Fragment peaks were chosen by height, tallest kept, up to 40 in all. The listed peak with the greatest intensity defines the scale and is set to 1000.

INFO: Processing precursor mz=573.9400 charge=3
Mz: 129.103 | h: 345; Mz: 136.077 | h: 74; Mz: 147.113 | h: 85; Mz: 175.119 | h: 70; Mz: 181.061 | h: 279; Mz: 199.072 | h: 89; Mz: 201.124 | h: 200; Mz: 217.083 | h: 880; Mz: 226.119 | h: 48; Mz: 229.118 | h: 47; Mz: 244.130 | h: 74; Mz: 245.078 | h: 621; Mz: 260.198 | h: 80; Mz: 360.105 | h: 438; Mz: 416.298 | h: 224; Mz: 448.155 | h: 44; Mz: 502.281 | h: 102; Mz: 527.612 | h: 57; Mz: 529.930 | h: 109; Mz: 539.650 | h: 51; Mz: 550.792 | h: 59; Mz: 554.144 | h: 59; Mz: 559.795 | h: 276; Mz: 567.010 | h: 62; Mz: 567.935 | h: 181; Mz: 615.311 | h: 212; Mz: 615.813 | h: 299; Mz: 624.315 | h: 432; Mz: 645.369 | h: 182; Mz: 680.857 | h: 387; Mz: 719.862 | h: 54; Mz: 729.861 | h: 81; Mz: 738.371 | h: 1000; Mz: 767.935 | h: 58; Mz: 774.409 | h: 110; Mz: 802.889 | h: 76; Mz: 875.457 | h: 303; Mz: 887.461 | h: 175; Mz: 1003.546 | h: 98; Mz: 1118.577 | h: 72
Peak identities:
175.12  y1+
416.30  y3+
645.37  y5+
774.41  y6+
875.46  y7+
1003.55  y8+
502.28  y8++
1118.58  y9+
559.80  y9++
624.32  y10++
680.86  y11++
738.37  y12++
802.89  y13++
245.08  b2+
360.11  b3+
550.79  y9-H2O++
615.31  y10-H2O++
729.86  y12-NH3++
217.08  a2+
567.94  prec-H2O+++
201.12  internal-DL-CO
229.12  internal-DL
244.13  internal-DK
615.81  y10-H2O++ isotope
Call: DEDLEDKTENDKIR - confident, 99%
Modifications: none; Chemical formula: C69H114N20O31; Mass error: +1.3 ppm; Intensity explained: 79%; Source protein: Neuronal-specific septin-3 (SEPTIN3, Q9UH03); Protein's organism: Homo sapiens; Precursor neutral mass: 1718.798 Da

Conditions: The specimen is from Homo sapiens. Tandem mass spectra were obtained by HCD.